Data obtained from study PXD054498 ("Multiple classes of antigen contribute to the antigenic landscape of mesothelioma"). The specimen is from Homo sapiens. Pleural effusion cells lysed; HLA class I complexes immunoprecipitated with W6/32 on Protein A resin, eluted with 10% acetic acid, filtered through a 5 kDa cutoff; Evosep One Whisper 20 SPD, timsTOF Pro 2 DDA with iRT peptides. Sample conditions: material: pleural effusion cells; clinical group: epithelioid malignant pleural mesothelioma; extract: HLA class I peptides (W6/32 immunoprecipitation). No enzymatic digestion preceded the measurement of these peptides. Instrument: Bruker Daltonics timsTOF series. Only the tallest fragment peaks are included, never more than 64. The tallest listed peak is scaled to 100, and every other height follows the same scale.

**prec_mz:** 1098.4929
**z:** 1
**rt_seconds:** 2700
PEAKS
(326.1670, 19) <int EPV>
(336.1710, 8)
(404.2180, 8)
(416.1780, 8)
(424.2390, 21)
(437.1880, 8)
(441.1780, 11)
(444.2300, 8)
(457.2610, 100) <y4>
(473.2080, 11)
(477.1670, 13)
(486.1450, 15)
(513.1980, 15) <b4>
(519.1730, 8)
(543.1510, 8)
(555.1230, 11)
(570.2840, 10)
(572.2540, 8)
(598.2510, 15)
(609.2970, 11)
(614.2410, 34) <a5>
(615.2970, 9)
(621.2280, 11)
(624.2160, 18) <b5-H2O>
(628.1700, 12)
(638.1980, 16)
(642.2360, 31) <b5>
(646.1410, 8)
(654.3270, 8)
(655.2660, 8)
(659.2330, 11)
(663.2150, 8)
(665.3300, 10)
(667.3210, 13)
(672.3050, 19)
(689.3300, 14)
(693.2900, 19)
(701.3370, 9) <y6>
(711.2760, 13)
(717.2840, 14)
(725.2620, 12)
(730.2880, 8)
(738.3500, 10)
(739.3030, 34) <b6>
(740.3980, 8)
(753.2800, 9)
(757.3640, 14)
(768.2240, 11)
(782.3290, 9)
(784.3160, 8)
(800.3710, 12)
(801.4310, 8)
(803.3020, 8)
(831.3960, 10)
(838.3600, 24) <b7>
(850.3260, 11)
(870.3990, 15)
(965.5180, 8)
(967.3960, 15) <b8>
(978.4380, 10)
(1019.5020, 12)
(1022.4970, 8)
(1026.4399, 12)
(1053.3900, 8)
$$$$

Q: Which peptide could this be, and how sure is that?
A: SYFDEPVEL
Assignment confidence: 99%
Close rivals: n/a

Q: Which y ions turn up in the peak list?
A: y4 and y6.

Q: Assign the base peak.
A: The peak at m/z 457.2610 is the ion y4, which here means the last 4 residues (PVEL), charge 1+.